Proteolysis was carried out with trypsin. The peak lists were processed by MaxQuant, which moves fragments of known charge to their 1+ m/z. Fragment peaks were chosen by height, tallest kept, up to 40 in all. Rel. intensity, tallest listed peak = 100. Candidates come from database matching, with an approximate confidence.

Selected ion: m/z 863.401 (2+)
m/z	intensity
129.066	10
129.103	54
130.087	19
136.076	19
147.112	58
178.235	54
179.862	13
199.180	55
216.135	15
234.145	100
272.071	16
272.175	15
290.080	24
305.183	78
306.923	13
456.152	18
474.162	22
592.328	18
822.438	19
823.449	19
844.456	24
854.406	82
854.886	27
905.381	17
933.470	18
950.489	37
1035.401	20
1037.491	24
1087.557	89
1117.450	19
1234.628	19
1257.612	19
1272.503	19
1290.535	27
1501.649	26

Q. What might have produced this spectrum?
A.
* EC[+57.0215]TTFHQMVSSLASK - 0.99

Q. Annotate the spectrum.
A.
m/z 129.103: y1-H2O
m/z 130.087: y1-NH3
m/z 147.112: y1
m/z 216.135: y2-H2O
m/z 234.145: y2
m/z 272.071: b2-H2O
m/z 290.080: b2
m/z 305.183: y3
m/z 474.162: b4-H2O
m/z 592.328: y6
m/z 822.438: y8
m/z 854.886: precursor-NH3++
m/z 933.470: y9-NH3
m/z 950.489: y9
m/z 1035.401: b8
m/z 1087.557: y10
m/z 1117.450: b9-NH3
m/z 1234.628: y11
m/z 1290.535: b11-H2O

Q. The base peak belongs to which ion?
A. Ion: y2. m/z: 234.145. Corresponds to the last 2 residues (SK), charge 1+.